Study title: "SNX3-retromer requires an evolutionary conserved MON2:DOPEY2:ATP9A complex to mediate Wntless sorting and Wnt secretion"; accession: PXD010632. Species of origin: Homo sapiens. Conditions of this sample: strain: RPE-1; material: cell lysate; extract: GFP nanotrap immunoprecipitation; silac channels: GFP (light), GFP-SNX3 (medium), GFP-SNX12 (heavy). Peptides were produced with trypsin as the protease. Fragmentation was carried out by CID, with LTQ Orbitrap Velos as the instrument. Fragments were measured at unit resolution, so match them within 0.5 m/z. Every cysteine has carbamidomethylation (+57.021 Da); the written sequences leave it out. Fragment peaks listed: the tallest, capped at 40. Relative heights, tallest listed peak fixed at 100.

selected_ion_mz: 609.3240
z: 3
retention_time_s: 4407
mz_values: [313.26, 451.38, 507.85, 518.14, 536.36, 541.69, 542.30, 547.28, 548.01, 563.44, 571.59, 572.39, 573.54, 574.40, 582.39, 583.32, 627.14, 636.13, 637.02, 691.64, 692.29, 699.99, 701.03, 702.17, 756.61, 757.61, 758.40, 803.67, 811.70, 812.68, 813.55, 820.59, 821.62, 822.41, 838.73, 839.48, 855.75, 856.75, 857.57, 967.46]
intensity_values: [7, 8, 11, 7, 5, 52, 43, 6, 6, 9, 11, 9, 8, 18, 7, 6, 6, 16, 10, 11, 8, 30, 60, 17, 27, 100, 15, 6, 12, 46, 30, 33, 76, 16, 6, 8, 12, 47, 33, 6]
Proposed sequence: IAQLEEQLDNETK[Label:2H(4)]ER[Label:13C(6)], very high
Modified residues: a SILAC label on K13 and a heavy SILAC label on R15
Molecular formula: C69[13C]6H122[2H]4N22O30
Monoisotopic mass: 1824.9463 Da
Precursor error: +2.1 ppm
Explained intensity: 41%
Bond coverage: 7 of 14
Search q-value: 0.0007
Protein: Myosin-9 (MYH9, P35579)
Organism: Homo sapiens
Identified fragments:
| m/z | ion |
|---|---|
| 313.26 | b3 |
| 451.38 | y7 2+ |
| 507.85 | y8 2+ |
| 548.01 | y13 3+ |
| 571.59 | y9 2+ or y14 3+ |
| 636.13 | y10 2+ |
| 701.03 | y11 2+ |
| 757.61 | y12 2+ |
| 821.62 | y13 2+ |
| 856.75 | y14 2+ |